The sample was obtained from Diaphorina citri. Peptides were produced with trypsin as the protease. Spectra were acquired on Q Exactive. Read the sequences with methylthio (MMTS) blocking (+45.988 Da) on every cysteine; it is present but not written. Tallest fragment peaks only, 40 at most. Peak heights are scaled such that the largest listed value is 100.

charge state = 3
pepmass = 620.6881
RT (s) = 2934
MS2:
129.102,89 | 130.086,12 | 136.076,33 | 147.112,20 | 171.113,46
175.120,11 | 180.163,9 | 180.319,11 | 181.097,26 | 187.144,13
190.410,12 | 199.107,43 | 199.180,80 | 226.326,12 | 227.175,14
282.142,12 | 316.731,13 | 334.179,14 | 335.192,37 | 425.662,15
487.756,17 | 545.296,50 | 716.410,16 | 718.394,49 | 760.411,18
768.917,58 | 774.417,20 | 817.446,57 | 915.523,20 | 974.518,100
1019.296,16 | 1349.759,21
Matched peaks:
mz,ion
147.112,y1+ +K
335.192,y3+ +ST
974.518,y9+
487.756,y9++
718.394,y13++
768.917,y14++ +T
817.446,y15++ +P
227.175,b2+ +II
129.102,y1-H2O+
130.086,y1-NH3+
545.296,y5-H2O+
760.411,y14-NH3++
199.180,a2+
171.113,internal-LG
181.097,internal-PT-H2O
199.107,internal-PT
136.076,imm Y
Possible peptides:
* IIPTLGYKPNSLLDSTK, 0.90
Calculated mass: 1859.0404 Da | Share of listed intensity explained: 78% | Backbone bonds with an ion: 6 of 16 | Source protein: PDZ and LIM domain protein Zasp-like (LOC103515161, A0A3Q0J5H7) | Location: 678-694 | Protein's organism: Diaphorina citri | Order taken from the database: L5-K8, P9-D14, S15-T16